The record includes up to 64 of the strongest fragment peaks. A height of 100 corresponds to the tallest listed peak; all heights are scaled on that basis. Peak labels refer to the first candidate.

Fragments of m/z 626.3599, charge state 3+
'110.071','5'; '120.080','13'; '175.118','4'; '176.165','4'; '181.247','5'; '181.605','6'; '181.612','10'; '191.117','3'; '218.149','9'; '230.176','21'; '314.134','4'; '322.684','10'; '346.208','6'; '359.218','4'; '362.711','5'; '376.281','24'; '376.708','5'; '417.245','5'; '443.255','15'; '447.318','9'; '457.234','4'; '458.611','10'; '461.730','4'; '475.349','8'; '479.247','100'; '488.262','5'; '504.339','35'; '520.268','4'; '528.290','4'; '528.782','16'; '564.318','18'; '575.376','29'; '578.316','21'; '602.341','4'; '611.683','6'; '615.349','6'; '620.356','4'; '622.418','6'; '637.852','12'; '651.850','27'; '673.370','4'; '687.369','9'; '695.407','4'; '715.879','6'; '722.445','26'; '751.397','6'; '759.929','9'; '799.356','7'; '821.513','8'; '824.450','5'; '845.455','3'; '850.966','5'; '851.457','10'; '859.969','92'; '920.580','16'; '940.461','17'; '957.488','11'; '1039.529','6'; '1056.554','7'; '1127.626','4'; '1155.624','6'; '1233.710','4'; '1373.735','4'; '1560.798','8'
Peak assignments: y1 at 376.281, y2 at 447.318, y3 at 504.339, y4 at 575.376, y5 at 722.445, y6 at 821.513, y7 at 920.580, y10 at 1233.710, y11++ at 695.407, y12++ at 759.929, b1 at 359.218, b2 at 488.262, b3++ at 322.684, b6 at 957.488, b6++ at 479.247, b7 at 1056.554, b7++ at 528.782, b8 at 1155.624, b8++ at 578.316, b9++ at 651.850, b10 at 1373.735, b10++ at 687.369, b11++ at 715.879, b12++ at 751.397, b5-H2O at 824.450, b6-NH3 at 940.461, b7-NH3 at 1039.529, b7-NH3++ at 520.268, a8 at 1127.626, prec-H2O+++ at 620.356, int(PTD) at 314.134, Imm-F at 120.080
Sequence: [TMT6plex]-EERPTDVVFAGAK[TMT6plex] (confident)
Modified residues: a TMT 6/10/11-plex tag on the N-terminus and a TMT 6/10/11-plex tag on K13 | Theoretical neutral mass: 1876.0460 Da | Mass error: +6.3 ppm | Order not fixed by the main ion series: P4-D6

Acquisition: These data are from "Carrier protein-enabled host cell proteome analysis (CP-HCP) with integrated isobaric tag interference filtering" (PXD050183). Organism of origin: Escherichia coli. Conditions of this sample: strain: DH5-alpha; material: cell lysate digest; medium: LB broth. The digesting enzyme was trypsin. Spectra were acquired by HCD fragmentation; the instrument was Orbitrap Fusion.